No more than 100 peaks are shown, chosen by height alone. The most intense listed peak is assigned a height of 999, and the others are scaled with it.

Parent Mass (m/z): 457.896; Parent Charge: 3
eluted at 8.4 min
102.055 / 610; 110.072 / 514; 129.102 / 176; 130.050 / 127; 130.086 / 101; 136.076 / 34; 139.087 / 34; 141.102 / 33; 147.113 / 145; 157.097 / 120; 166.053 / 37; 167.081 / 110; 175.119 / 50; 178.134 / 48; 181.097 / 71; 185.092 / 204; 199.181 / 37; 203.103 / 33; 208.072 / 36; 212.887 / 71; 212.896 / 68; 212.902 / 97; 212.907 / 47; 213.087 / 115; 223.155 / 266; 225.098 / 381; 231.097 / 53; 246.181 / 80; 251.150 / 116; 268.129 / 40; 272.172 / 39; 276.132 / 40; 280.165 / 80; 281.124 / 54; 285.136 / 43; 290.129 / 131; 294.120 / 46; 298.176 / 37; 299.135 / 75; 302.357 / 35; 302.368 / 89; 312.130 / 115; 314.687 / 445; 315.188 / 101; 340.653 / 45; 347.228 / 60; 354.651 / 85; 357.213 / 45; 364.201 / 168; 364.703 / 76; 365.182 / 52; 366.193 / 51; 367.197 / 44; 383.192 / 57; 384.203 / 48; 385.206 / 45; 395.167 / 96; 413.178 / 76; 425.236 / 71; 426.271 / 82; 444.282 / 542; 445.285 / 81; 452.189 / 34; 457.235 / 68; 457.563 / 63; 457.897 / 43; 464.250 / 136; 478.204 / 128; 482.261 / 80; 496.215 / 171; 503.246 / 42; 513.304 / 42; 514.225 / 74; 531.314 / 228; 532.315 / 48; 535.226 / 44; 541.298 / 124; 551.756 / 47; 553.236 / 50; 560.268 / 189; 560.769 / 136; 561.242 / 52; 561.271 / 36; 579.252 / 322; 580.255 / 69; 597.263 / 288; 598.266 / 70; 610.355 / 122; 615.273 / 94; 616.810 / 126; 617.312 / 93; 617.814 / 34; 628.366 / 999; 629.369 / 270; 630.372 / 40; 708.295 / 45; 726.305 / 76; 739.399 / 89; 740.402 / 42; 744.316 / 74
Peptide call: SHSTTTEPSPTVK
ID confidence: very strong
Other candidates: none found
Chemical formula: C57H94N16O23 | Matched intensity: 64% | Bond coverage: 11 of 12 | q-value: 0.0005 | Specificity: one end was not made by the enzyme | Residues whose order the peaks leave open: S1-H2
Assigned peaks: 147.113 -> y1+ +K; 246.181 -> y2+ +V; 347.228 -> y3+ +T; 444.282 -> y4+ +P; 531.314 -> y5+ +S; 628.366 -> y6+ +P; 314.687 -> y6++; 225.098 -> b2+ +SH; 312.130 -> b3+ +S; 413.178 -> b4+ +T; 514.225 -> b5+ +T; 615.273 -> b6+ +T; 744.316 -> b7+ +E; 129.102 -> y1-H2O+; 130.086 -> y1-NH3+; 426.271 -> y4-H2O+; 513.304 -> y5-H2O+; 610.355 -> y6-H2O+; 739.399 -> y7-H2O+; 294.120 -> b3-H2O+; 395.167 -> b4-H2O+; 496.215 -> b5-H2O+; 597.263 -> b6-H2O+; 299.135 -> b6-H2O++; 726.305 -> b7-H2O+; 457.897 -> precursor+++; 157.097 -> internal PS-CO; 167.081 -> internal PS-H2O; 185.092 -> internal PS; 203.103 -> internal TT; 213.087 -> internal TE-H2O; 231.097 -> internal TE; 280.165 -> internal PTV-H2O; 298.176 -> internal PTV; 383.192 -> internal PSPT; 385.206 -> internal SPTV; 482.261 -> internal PSPTV; 102.055 -> imm. E; 110.072 -> imm. H; 315.188 -> y6++ iso1; 445.285 -> y4+ iso1; 532.315 -> y5+ iso1; 598.266 -> b6-H2O+ iso1; 629.369 -> y6+ iso1; 630.372 -> y6+ iso2; 740.402 -> y7-H2O+ iso1

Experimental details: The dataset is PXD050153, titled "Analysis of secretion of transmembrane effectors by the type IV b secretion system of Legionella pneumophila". Organism of origin: Legionella pneumophila. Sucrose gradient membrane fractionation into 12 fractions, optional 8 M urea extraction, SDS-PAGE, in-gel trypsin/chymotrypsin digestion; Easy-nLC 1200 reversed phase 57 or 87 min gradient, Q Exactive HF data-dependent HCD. Digestion was done with trypsin. These are HCD spectra.